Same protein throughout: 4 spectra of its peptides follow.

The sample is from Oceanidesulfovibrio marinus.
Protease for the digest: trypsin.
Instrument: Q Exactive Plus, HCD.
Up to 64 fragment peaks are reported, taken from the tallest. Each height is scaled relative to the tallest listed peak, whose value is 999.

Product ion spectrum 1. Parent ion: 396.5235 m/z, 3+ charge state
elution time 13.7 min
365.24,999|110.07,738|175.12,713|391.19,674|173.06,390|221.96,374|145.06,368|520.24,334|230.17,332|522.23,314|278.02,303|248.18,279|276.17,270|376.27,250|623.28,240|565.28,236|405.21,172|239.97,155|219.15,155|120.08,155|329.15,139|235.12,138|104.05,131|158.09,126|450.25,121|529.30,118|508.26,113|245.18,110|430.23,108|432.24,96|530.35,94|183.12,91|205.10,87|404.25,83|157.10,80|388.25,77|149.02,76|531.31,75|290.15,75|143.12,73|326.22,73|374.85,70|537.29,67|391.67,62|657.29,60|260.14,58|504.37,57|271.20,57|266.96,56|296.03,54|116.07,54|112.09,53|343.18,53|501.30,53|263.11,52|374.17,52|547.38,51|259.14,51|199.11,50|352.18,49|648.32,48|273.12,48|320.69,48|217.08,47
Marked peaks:
  175.12 y1 +R
  290.15 y2 +D
  391.19 y3 +T
  522.23 y4 +M
  623.28 y5 +T
  565.28 b3 +(+229.16)-DGY
  158.09 y1-NH3
  273.12 y2-NH3
  374.17 y3-NH3
  648.32 b4-H2O
  537.29 a3
  104.05 immonium M
  112.09 immonium R-NH3
  230.17 intact tag
Top hit: (+229.16)-DGYTMTDR
Match confidence: very high, 98%

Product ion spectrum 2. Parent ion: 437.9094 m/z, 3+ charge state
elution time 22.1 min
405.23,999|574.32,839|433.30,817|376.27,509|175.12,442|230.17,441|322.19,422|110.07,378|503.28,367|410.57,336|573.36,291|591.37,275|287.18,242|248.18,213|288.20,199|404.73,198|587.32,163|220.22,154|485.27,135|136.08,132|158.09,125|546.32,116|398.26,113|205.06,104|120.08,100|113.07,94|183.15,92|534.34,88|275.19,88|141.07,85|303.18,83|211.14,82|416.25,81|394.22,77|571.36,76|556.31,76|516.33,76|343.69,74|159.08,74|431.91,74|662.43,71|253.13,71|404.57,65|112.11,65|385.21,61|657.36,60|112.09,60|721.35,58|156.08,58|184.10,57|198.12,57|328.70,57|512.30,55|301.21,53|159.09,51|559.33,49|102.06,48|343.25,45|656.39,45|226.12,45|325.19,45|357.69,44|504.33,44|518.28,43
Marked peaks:
  376.27 y1 +K(+229.16)
  433.30 y2 +G
  534.34 y3 +T
  591.37 y4 +G
  416.25 b1 +(+229.16)-W
  503.28 b2 +S
  574.32 b3 +A
  721.35 b4 +M(+15.99)
  516.33 y3-H2O
  573.36 y4-H2O
  287.18 y4-H2O^2
  485.27 b2-H2O
  556.31 b3-H2O
  657.36 b4-CH4SO
  546.32 a3
  431.91 prec-H2O^3
  141.07 int SA-H2O
  159.08 int SA
  205.06 int M(+15.99)G
  159.09 immonium W
  230.17 intact tag
Top hit: (+229.16)-WSAM(+15.99)GTGK(+229.16)
Match confidence: very high, 99%

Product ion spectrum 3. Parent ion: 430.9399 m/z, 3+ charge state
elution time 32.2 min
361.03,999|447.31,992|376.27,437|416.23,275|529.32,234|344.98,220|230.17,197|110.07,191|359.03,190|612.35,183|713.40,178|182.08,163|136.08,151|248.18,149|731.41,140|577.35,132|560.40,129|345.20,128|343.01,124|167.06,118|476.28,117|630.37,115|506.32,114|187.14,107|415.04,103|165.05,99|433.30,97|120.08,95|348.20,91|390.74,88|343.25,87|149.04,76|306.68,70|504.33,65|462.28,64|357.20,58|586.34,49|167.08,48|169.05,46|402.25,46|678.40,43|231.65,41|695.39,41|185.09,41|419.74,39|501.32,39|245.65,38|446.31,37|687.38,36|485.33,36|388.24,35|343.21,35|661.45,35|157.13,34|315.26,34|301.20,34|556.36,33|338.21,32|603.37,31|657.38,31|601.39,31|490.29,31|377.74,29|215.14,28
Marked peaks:
  376.27 y1 +K(+229.16)
  447.31 y2 +A
  560.40 y3 +I
  661.45 y4 +T
  345.20 b1 +(+229.16)-D
  416.23 b2 +A
  529.32 b3 +L
  630.37 b4 +T
  731.41 b5 +T
  612.35 b4-H2O
  713.40 b5-H2O
  388.24 a2
  501.32 a3
  230.17 intact tag
Top hit: (+229.16)-DALTTIAK(+229.16)
Match confidence: very high, 99%

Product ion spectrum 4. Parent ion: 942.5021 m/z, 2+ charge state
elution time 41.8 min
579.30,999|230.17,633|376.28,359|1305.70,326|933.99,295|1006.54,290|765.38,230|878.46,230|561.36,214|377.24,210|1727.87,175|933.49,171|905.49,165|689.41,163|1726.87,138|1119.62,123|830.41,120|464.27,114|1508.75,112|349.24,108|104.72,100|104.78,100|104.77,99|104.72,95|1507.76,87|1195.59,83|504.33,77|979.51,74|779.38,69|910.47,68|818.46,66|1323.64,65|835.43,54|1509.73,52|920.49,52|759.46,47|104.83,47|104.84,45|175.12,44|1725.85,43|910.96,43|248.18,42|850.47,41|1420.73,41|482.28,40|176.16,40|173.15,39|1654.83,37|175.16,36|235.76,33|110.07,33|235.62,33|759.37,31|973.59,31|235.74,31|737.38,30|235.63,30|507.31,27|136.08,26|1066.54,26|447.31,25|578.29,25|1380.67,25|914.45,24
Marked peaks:
  376.28 y1 +K(+229.16)
  504.33 y2 +Q
  561.36 y3 +G
  689.41 y4 +Q
  818.46 y5 +E
  905.49 y6 +S
  1006.54 y7 +T
  1119.62 y8 +I
  1305.70 y9 +W
  1420.73 y10 +D
  1507.76 y11 +S
  377.24 b1 +(+229.16)-F
  464.27 b2 +S
  579.30 b3 +D
  765.38 b4 +W
  878.46 b5 +I
  979.51 b6 +T
  1066.54 b7 +S
  1195.59 b8 +E
  1323.64 b9 +Q
  1380.67 b10 +G
  349.24 a1
  737.38 a4
  850.47 a5
  933.49 prec-H2O^2
  933.99 prec-NH3^2
  230.17 intact tag
Top hit: (+229.16)-FSDWITSEQGQK(+229.16)
Match confidence: very high, 99%

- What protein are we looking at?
  Tungsten ABC transporter substrate-binding protein (DQK91_04890, A0A6P1ZKL6).

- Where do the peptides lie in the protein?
  WSAMGTGK (59-66), DALTTIAK (126-133), DGYTMTDR (187-194), FSDWITSEQGQK (245-256).

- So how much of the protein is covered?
  36 of its 274 residues (13%).